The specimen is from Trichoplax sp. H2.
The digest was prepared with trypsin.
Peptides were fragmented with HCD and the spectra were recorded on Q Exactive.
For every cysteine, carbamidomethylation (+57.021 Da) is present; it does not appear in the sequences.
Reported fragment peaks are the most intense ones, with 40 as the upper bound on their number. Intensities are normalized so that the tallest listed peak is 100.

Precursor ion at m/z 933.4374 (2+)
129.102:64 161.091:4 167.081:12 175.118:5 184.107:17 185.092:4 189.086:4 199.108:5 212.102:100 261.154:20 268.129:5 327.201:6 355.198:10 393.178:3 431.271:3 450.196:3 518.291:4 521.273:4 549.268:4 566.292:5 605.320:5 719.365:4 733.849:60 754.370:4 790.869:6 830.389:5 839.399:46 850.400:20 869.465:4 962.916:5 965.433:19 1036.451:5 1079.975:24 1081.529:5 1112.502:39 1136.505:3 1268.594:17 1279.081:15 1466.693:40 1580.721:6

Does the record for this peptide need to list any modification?
No.

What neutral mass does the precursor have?
A neutral mass of 1864.860 Da follows from (m/z − 1.00728) × 2.

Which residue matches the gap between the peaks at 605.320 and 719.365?
It works out to 114.045, which fits asparagine (N) (residue mass 114.043).

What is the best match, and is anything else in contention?
TSPNPTGVFDMNSGTVNK - 99%

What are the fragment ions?
y1-H2O at 129.10; a2 at 161.09; int. SP-H2O at 167.08; int. PN-CO at 184.11; int. SP at 185.09; b2 at 189.09; int. PT at 199.11; int. PN at 212.10; y2 at 261.15; b3-H2O at 268.13; int. PTGV at 355.20; y5 at 518.29; int. PNPTGV at 566.29; y6 at 605.32; y7 at 719.37; y14++ at 733.85; b8 at 754.37; y15++ at 790.87; y16-H2O++ at 830.39; y16++ at 839.40; y8 at 850.40; y9 at 965.43; y10 at 1112.50; y12 at 1268.59; y14 at 1466.69; y15 at 1580.72